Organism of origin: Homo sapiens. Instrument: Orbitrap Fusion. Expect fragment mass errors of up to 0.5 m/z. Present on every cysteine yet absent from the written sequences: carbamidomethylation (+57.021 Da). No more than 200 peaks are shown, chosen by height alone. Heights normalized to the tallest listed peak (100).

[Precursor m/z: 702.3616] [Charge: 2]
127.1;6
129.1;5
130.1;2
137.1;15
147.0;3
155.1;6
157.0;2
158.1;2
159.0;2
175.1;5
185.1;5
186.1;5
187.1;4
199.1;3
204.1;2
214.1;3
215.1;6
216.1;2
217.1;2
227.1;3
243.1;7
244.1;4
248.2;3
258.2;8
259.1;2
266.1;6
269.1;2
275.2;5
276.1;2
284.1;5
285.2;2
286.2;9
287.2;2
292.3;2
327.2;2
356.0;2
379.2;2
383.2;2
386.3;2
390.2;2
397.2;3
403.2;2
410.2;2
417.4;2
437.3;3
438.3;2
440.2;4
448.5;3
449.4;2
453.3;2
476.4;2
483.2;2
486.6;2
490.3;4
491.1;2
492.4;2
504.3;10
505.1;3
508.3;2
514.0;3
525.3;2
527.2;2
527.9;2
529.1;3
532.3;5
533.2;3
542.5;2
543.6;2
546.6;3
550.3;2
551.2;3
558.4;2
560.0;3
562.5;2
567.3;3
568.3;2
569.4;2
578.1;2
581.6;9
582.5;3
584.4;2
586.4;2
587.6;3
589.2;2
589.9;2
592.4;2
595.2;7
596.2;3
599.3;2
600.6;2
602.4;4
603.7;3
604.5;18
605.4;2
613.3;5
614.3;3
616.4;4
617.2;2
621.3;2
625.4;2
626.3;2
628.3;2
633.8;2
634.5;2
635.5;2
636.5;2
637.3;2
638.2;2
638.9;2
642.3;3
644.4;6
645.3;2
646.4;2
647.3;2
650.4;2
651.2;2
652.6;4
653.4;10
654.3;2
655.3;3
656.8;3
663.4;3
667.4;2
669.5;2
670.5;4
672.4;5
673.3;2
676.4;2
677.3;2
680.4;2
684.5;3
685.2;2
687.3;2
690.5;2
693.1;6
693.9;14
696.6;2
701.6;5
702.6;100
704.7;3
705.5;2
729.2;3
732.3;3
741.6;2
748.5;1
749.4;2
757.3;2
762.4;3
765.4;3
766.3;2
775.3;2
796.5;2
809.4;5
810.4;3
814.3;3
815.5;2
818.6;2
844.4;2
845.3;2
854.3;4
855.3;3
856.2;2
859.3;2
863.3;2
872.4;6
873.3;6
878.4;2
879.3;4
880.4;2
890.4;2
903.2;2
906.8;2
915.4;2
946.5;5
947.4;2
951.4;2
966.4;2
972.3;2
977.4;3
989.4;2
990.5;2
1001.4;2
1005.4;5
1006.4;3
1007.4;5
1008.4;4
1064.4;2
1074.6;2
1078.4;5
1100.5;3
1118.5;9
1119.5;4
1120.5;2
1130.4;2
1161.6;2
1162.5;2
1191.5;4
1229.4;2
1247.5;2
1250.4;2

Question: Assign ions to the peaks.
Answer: 155.1 (y1 +K[Label:13C(6)15N(2)]) | 284.1 (y2 +E) | 397.2 (y3 +I) | 525.3 (y4 +Q) | 672.4 (y5 +F) | 809.4 (y6 +H) | 946.5 (y7 +H) | 1074.6 (y8 +Q) | 1161.6 (y9 +S) | 581.6 (y9²⁺) | 243.1 (b2 +LE) | 595.2 (b5 +SQH) | 732.3 (b6 +H) | 879.3 (b7 +F) | 1007.4 (b8 +Q) | 504.3 (b8²⁺) | 137.1 (y1-H2O) | 989.4 (b8-H2O) | 215.1 (a2) | 693.1 (precursor-H2O²⁺) | 596.2 (b5 iso1) | 673.3 (y5 iso1) | 810.4 (y6 iso1) | 880.4 (b7 iso1) | 947.4 (y7 iso1) | 1008.4 (b8 iso1) | 1162.5 (y9 iso1)

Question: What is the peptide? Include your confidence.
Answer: LESQHHFQIEK[Label:13C(6)15N(2)] (high)

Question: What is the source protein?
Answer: Threonine synthase-like 1 (THNSL1, Q8IYQ7), residues 594 to 604.

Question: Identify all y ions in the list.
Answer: y1, y2, y3, y4, y5, y6, y7, y8 and y9.